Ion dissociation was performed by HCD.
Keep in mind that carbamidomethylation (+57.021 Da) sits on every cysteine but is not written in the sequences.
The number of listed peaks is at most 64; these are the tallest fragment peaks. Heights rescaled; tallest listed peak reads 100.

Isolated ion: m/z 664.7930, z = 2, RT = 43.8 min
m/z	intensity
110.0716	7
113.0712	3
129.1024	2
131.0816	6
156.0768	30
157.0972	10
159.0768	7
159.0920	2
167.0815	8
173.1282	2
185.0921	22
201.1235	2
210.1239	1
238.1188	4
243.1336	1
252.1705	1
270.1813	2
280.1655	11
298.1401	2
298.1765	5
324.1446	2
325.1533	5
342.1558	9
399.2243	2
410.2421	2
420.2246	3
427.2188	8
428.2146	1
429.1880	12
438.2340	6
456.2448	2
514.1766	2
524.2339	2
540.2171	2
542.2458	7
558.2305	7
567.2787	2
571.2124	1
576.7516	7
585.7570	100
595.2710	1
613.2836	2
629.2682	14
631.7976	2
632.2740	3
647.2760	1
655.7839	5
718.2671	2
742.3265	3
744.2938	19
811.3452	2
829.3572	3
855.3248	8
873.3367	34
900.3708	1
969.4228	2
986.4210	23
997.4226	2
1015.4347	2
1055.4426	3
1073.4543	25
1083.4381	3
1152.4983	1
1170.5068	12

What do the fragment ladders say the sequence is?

With a charge of 2+, the precursor at m/z 664.7930 amounts to 1327.571 Da as a neutral molecule.

y ladder from the C-terminus, baseline water + proton = 19.018:
y1 156.0768: +137.0590 = H
y2 342.1558: +186.0790 = W
y3 429.1880: +87.0322 = S
y4 558.2305: +129.0425 = E
y5 629.2682: +71.0377 = A
y6 744.2938: +115.0256 = D
y7 873.3367: +129.0429 = E
y8 986.4210: +113.0843 = L/I
y9 1073.4543: +87.0333 = S
y10 1170.5068: +97.0525 = P
Between the last y ion and the whole peptide (MH+): 158.07 = a gap (could be A + S, or G + T, in either order)

b series, read from the N-terminus, starting from a proton (1.007):
b2 159.0768: +158.0695 = a gap (could be A + S, or G + T, in either order)
b? 456.2448: +297.1680 = an open gap

These singly charged ions give only part of the sequence: {158.0695}PSLEDAESWH. I and L are not distinguished.

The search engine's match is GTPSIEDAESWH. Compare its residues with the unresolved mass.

GT weighs 158.069, for the gap of 158.0695.
Calculated mass 1327.568 Da; observed 1327.571 Da.

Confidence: 0.99
Interpreted peaks:
156.08 y1
342.16 y2
429.19 y3
558.23 y4
629.27 y5
744.29 y6
873.34 y7
986.42 y8
1073.45 y9
1170.51 y10
585.76 y10^2
159.08 b2
456.24 b5
324.14 y2-H2O
540.22 y4-H2O
855.32 y7-H2O
1055.44 y9-H2O
1152.50 y10-H2O
576.75 y10-H2O^2
238.12 b3-H2O
325.15 b4-H2O
438.23 b5-H2O
567.28 b6-H2O
969.42 b10-H2O
131.08 a2
655.78 precursor-H2O^2
157.10 internal PS-CO
167.08 internal PS-H2O
173.13 internal SI-CO
185.09 internal PS
201.12 internal SI
243.13 internal IE
280.17 internal PSI-H2O
298.18 internal PSI
399.22 internal TPSI
427.22 internal PSIE
542.25 internal PSIED
613.28 internal PSIEDA
110.07 Imm-H
159.09 Imm-W